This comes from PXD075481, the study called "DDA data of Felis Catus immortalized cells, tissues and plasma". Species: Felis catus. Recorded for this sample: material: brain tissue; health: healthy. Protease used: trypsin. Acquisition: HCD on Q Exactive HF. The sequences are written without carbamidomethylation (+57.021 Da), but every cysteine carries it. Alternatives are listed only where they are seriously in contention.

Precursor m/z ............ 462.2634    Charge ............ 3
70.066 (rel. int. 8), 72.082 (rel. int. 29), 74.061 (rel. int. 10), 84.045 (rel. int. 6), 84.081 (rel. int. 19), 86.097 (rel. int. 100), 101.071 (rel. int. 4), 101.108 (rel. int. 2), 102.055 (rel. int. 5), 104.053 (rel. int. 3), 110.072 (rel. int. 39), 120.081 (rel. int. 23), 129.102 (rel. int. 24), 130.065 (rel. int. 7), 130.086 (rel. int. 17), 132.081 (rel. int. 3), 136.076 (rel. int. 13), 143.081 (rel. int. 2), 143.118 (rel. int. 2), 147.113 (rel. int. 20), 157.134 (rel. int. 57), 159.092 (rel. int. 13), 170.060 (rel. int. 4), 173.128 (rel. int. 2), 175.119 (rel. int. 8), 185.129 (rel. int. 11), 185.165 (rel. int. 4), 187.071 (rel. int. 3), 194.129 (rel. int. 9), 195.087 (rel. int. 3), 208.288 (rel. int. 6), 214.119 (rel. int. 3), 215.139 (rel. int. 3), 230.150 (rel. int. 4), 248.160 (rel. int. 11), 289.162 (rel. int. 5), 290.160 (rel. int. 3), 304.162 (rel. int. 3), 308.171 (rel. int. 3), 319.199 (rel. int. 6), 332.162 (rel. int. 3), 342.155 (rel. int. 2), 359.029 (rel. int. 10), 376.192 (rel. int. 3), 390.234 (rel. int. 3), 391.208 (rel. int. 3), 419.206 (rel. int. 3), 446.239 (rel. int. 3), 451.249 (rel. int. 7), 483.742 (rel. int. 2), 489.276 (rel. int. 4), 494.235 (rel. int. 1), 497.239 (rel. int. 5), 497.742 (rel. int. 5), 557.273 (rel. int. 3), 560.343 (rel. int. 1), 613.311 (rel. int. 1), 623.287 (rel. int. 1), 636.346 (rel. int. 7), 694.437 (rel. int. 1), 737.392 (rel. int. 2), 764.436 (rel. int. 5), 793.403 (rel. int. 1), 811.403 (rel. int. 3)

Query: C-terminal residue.
K (lysine).

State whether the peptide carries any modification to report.
No, none.

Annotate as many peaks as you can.
y1 +K (147.113), y1^2 (74.061), y2 +T (248.160), y3 +A (319.199), y4 +A (390.234), y6 +VA (560.343), y8 +GF (764.436), y9^2 +H (451.249), b2 +AL (185.129), y1-H2O (129.102), y1-NH3 (130.086), y2-H2O (230.150), a2 (157.134), int AA (143.081), int EG (187.071), int HG (195.087), int AAA (214.119), int GLH (308.171), int HGF (342.155), imm(V) (72.082), imm(E-H2O) (84.045), imm(K-NH3) (84.081), imm(L/I) (86.097), imm(K) (101.108), imm(E) (102.055), imm(H) (110.072), imm(F) (120.081)

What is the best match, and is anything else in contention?
ALEGLHGFVAAATK, almost certain

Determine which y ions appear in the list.
y1, y2, y3, y4, y6, y8 and y9.

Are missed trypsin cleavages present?
No missed cleavages.